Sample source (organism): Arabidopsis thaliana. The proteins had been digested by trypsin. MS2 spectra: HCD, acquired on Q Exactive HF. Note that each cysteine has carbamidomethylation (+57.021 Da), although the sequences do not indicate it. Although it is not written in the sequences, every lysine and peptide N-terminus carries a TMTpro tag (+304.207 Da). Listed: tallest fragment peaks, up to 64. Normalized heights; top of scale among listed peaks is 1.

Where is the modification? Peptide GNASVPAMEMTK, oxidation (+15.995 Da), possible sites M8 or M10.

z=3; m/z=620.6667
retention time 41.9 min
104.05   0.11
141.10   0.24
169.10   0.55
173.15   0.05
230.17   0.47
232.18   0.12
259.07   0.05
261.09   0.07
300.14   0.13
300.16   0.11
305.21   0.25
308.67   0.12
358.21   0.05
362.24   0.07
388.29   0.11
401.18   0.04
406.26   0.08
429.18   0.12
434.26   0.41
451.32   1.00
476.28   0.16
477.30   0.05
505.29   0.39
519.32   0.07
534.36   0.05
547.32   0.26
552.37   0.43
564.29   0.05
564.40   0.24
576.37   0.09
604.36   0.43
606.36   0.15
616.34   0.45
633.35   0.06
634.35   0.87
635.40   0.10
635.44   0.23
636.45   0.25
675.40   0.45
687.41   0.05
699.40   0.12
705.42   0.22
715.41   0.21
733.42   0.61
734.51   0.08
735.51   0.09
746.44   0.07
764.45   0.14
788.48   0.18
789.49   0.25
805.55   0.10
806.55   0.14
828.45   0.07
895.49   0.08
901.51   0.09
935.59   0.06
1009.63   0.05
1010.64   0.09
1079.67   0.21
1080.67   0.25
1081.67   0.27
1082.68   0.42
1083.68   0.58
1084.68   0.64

It is M10, and not M8, that fits y3 at 699.40 and y4 at 828.45. The residue carrying it is M10: GNASVPAMEM(ox)TK.

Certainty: 99%
What each peak is:
104.05: M immonium
300.14: int PAM
305.21: tag ion
362.24: b1
429.18: int PAME
451.32: y1
476.28: b2
519.32: a3
534.36: y2-H2O
547.32: b3
552.37: y2
564.29: y7 2+
606.36: a4
616.34: b4-H2O
634.35: b4
699.40: y3
705.42: a5
715.41: b5-H2O
733.42: b5
764.45: y4-CH4SO
828.45: y4
895.49: y5-CH4SO
901.51: b7